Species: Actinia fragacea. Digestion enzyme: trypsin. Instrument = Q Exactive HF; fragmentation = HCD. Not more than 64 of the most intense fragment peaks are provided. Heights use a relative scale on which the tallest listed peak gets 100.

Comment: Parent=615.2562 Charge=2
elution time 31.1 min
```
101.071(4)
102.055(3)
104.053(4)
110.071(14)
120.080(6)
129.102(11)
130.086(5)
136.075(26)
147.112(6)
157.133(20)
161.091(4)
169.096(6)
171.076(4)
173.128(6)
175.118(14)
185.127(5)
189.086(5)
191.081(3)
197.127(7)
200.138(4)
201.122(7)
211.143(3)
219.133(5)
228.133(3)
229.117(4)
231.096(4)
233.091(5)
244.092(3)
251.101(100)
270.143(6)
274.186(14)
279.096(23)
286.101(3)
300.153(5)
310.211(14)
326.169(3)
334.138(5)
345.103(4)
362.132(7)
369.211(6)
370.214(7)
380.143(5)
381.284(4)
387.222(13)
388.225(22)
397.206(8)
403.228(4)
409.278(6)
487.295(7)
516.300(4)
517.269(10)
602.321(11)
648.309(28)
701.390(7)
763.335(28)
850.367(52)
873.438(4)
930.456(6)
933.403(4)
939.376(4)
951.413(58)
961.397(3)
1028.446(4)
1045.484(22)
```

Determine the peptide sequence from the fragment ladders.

The neutral mass of the precursor (m/z 615.2562, 2+) is 1228.498 Da.

Reading the y ions from the C-terminus, with water plus a proton (19.018) as the start:
y1 175.118: +156.100 = R
y2 274.186: +99.068 = V
y3 403.228: +129.042 = E
y4 517.269: +114.041 = N
y5 648.309: +131.040 = M
y6 763.335: +115.026 = D
y7 850.367: +87.032 = S
y8 951.413: +101.046 = T
MH+ exceeds the last y ion by 278.09, corresponding to possibly D + Y, or F + M, or M + M(+15.99) (order not shown)

b ladder (N-terminus first), start = proton (1.007):
b2 279.096: +278.089 = possibly D + Y, or M + M(+15.99) (order not shown)
b3 380.143: +101.047 = T

Putting the steps together: (278.089 Da)TSDMNEVR. This is not a full sequence.

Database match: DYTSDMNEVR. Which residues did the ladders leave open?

278.089: DY, 278.090 by calculation
The peptide's calculated mass is 1228.503 Da.

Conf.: 99%
Fragment ions: 102.06 [immonium E], 104.05 [immonium M], 136.08 [immonium Y], 161.09 [int(TS-CO)], 171.08 [int(TS-H2O)], 175.12 [y(1)], 189.09 [int(TS)], 201.12 [int(EV-CO)], 229.12 [int(EV)], 244.09 [int(NE)], 251.10 [a(2)], 274.19 [y(2)], 279.10 [b(2)], 362.13 [b(3)-H2O], 380.14 [b(3)], 403.23 [y(3)], 517.27 [y(4)], 648.31 [y(5)], 763.34 [y(6)], 850.37 [y(7)], 933.40 [y(8)-H2O], 951.41 [y(8)]